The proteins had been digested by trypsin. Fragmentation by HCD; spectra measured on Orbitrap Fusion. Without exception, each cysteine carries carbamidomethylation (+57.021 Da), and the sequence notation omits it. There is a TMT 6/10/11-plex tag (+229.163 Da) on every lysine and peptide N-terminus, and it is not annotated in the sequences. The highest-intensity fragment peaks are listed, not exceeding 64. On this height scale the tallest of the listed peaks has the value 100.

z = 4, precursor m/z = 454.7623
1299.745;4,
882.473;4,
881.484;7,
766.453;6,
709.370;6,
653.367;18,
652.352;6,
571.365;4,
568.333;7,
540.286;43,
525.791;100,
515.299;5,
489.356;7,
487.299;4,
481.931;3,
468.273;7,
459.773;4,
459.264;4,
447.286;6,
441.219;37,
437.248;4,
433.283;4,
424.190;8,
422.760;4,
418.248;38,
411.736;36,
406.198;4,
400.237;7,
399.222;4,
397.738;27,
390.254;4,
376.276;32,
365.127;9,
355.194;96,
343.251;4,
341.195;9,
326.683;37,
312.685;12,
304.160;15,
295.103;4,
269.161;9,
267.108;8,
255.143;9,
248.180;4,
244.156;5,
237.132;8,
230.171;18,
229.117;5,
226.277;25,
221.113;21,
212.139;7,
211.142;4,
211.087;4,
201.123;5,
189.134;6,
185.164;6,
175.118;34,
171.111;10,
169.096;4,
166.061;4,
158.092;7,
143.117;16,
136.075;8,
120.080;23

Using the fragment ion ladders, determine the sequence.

The neutral mass of the precursor (m/z 454.7623, 4+) is 1815.020 Da.

From a start of water plus a proton (19.018), the y ions read from the C-terminal end:
y1 175.118: +156.100 = R
y2 304.160: +129.042 = E
y3 441.219: +137.059 = H
y4 540.286: +99.067 = V
y5 653.367: +113.081 = L/I
y6 766.453: +113.086 = L/I
y7 881.484: +115.031 = D
Gap from the last y ion to MH+: 934.54 = an unresolved gap

b ions read from the N-terminal end; the starting point is a proton (1.007):
b2 418.248: +417.241 = a mass that would fit G + M, or S + T, after taking off the terminal +229.16
b3 515.299: +97.051 = P
b4 652.352: +137.053 = H

Joining the ladders at b 652.352 and y 881.484: 283.20 = an unresolved gap

These steps get as far as (417.241 Da)PH(283.20 Da)DLLVHER, leaving the gaps open. I and L are not distinguished.

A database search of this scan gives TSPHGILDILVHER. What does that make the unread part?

- [TMT6plex]-TS: calculated 417.243, observed 417.241
- GIL: calculated 283.190, observed 283.20
The peptide's calculated mass is 1815.021 Da.

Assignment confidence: 0.99
Interpreted peaks: GI-CO internal at 143.117 | y1-NH3 at 158.092 | GI internal at 171.111 | y1 at 175.118 | LD-CO internal at 201.123 | y3(2+) at 221.113 | LD internal at 229.117 | tag ion at 230.171 | VH internal at 237.132 | HE internal at 267.108 | y2 at 304.160 | b4(2+) at 326.683 | b5(2+) at 355.194 | a2 at 390.254 | GILD internal at 399.222 | b2-H2O at 400.237 | b6(2+) at 411.736 | b2 at 418.248 | y3-NH3 at 424.190 | y3 at 441.219 | b7(2+) at 468.273 | b3 at 515.299 | b8(2+) at 525.791 | y4 at 540.286 | b4 at 652.352 | y5 at 653.367 | y6 at 766.453 | y7 at 881.484